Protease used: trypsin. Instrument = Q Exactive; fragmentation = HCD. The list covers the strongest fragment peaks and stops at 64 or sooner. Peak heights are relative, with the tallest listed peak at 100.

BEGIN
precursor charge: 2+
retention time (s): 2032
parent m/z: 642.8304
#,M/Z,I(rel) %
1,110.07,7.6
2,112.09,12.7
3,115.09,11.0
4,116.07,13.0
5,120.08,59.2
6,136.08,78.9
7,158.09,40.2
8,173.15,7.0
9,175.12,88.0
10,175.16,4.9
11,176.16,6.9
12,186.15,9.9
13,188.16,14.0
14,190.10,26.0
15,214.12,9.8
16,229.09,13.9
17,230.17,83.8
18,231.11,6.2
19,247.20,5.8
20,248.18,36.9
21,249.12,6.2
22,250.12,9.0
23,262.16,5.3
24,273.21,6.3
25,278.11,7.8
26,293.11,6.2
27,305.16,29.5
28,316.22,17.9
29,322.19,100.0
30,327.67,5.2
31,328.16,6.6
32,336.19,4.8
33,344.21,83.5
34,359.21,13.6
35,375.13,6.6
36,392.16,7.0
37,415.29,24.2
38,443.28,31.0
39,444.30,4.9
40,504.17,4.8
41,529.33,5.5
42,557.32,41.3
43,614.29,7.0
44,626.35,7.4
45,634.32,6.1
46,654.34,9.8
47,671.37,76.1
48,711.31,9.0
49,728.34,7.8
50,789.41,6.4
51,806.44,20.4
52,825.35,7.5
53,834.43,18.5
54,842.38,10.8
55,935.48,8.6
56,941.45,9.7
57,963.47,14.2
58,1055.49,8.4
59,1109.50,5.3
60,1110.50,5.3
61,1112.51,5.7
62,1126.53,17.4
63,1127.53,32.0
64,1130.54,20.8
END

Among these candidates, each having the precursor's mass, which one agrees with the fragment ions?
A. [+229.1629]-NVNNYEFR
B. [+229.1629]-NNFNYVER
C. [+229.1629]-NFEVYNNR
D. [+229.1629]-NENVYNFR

A, namely [+229.1629]-NVNNYEFR. Looking at matched b and y ions, we get 12 for A, 3 for B, 3 for C and 5 for D.

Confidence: confident
Peak labels: Imm-R-NH3 at 112.09, Imm-F at 120.08, Imm-Y at 136.08, y1-NH3 at 158.09, y1 at 175.12, internal VN at 214.12, internal NN at 229.09, intact tag at 230.17, internal NY-CO at 250.12, internal NY at 278.11, internal YE at 293.11, y2-NH3 at 305.16, a1 at 316.22, y2 at 322.19, internal VNN at 328.16, b1 at 344.21, internal NNY at 392.16, a2 at 415.29, b2 at 443.28, a3 at 529.33, b3 at 557.32, y4 at 614.29, parent-NH3²⁺ at 634.32, b4-NH3 at 654.34, b4 at 671.37, y5-NH3 at 711.31, y5 at 728.34, a5 at 806.44, y6-NH3 at 825.35, b5 at 834.43, y6 at 842.38, a6 at 935.48, y7 at 941.45, b6 at 963.47